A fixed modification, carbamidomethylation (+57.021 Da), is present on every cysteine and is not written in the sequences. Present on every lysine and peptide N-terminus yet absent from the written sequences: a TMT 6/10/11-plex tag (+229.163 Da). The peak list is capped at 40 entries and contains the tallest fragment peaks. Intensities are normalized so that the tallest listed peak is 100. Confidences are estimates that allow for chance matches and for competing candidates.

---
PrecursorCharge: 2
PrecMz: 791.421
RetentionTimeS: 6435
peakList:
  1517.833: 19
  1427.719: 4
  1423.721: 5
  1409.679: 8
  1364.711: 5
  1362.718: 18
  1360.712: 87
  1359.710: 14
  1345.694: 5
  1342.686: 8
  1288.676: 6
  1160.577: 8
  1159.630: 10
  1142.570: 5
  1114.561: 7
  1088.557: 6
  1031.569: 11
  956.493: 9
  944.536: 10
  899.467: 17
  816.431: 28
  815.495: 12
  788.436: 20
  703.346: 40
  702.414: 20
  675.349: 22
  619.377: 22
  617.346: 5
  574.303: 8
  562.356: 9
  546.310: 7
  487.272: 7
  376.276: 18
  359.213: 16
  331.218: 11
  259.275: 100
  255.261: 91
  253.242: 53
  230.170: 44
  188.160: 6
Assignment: EQSELM[Oxidation]GWK
Reliability: 0.99
Mods: oxidation on M6
Molecular formula: C64[13C]8H114N14[15N]2O21S
Monoisotopic mass: 1580.8274 Da
Source protein: Uncharacterized protein (MGAL_10B012457, A0A8B6BGR1)
Species: Mytilus galloprovincialis
Precursor neutral mass: 1580.827 Da
Stretches of unproven order: none
Marked peaks:
intact tag 230.170
a1+ 331.218
b1+ 359.213
y1+ 376.276
b2+ 487.272
a3+ 546.310
y2+ 562.356
b3+ 574.303
y3+ 619.377
a4+ 675.349
y4-CH4SO+ 702.414
b4+ 703.346
a5+ 788.436
y5-CH4SO+ 815.495
b5+ 816.431
b6-CH4SO+ 899.467
y6-CH4SO+ 944.536
b7-CH4SO+ 956.493
y7-CH4SO+ 1031.569
b8-CH4SO+ 1142.570
y8-CH4SO+ 1159.630

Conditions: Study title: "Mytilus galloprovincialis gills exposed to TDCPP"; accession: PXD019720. Sampled organism(s): Mytilus galloprovincialis. Experimental condition: run type: fraction series; material: gills; mixed conditions: control, solvent control (acetone) and TDCPP 10 µg/L at 7 and 28 days; extract: high pH reversed-phase peptide fraction; fraction: fraction 4. The enzyme used for digestion was trypsin. The instrument was LTQ Orbitrap Elite.